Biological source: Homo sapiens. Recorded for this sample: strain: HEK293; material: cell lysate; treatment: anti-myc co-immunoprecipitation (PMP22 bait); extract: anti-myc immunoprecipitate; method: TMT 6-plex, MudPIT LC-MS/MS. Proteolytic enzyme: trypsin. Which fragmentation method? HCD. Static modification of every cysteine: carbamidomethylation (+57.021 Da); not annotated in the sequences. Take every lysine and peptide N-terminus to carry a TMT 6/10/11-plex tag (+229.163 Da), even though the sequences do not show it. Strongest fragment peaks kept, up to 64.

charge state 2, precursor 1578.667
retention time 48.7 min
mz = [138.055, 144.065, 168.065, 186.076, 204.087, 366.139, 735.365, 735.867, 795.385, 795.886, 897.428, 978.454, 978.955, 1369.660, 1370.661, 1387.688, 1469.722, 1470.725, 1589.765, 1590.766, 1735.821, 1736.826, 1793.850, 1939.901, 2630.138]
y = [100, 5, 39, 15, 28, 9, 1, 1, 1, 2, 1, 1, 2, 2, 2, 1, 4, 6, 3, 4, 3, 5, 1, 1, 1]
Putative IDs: no reliable match